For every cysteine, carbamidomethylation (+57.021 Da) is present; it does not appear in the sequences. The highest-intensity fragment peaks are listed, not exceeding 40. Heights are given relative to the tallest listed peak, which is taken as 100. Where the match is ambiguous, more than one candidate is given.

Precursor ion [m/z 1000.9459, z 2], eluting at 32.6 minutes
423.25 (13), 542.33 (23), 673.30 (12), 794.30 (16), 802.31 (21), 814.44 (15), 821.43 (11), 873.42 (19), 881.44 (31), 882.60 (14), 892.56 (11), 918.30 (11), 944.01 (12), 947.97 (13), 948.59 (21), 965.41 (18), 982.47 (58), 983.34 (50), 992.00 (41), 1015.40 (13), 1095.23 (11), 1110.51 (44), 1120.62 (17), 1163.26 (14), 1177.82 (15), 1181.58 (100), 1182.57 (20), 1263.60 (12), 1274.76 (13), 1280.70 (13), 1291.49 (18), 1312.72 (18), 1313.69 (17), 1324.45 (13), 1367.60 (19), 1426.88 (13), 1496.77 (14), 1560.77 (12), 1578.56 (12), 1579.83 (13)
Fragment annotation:
ion	m/z
y3 +M(ox)EK	423.25
y6 +EEL	794.30
y7 +S	881.44
y8 +T	982.47
y9 +Q	1110.51
y10 +A	1181.58
y11 +V	1280.70
y12 +S	1367.60
y13 +E	1496.77
y14 2+ +M	814.44
b10	1120.62
b14	1578.56
y8-NH3	965.41
y11-NH3	1263.60
b7-H2O	802.31
b8-H2O	873.42
b14-H2O	1560.77
precursor-H2O 2+	992.00
y7 iso1	882.60
y10 iso1	1182.57
Best match: EMIMESVAQTSEELM(ox)EK
Certainty: secure
Theoretical neutral mass: 1999.8788 Da; Precursor error: -0.8 ppm; Backbone bonds with an ion: 10 of 16

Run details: Sample species: Eubacterium limosum. The study asks which enzymes let the human gut acetogen Eubacterium limosum demethylate proline betaine to N-methyl proline. Cells grown on defined medium with proline betaine were profiled by proteomics, and the proteomes were compared with lactate-grown cells to find the proline betaine:tetrahydrofolate methyltransferase system. Sample details: strain: ATCC 8486; material: cells; medium: defined medium with 50 mM proline betaine; treatment: growth substrate proline betaine. Cleaved with trypsin. The measurements were made on Orbitrap Fusion. Low-resolution MS/MS; allow 0.5 m/z on fragment masses.